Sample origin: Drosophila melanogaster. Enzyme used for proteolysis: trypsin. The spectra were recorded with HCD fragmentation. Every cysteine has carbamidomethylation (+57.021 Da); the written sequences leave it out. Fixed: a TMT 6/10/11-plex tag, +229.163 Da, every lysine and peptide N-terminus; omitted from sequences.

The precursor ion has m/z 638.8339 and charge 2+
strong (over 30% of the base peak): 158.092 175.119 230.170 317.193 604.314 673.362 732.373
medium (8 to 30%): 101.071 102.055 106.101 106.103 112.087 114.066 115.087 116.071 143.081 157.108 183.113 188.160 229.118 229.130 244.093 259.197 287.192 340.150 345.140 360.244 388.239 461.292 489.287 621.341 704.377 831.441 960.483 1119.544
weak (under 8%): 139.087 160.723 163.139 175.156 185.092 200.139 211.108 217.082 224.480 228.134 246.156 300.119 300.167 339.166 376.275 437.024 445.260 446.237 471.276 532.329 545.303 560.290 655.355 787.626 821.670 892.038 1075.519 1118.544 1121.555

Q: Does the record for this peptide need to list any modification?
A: Nope.

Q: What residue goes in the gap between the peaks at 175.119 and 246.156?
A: The interval measures 71.037 and matches alanine (A), residue mass 71.037.

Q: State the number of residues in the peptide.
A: 10 amino acid residues.

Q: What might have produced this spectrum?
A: GTTDQVEAAR
Match confidence: good, 90%

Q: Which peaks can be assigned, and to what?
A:
ion	m/z
y1	175.119
y2	246.156
y3	317.193
y4	446.237
y5	545.303
y6	673.362
b1	287.192
b2	388.239
b3	489.287
b4	604.314
b5	732.373
b6	831.441
b7	960.483
y1-H2O	157.108
y1-NH3	158.092
y2-NH3	229.130
y3-NH3	300.167
y6-H2O	655.355
b3-H2O	471.276
a1	259.197
a2	360.244
a3	461.292
a5	704.377
int(AA-CO)	115.087
int(AA)	143.081
int(QV-CO)	200.139
int(VE-H2O)	211.108
int(TD)	217.082
int(QV)	228.134
int(VE)	229.118
int(DQ)	244.093
int(TDQ)	345.140
Q immonium	101.071
E immonium	102.055
R-NH3 immonium	112.087
intact tag	230.170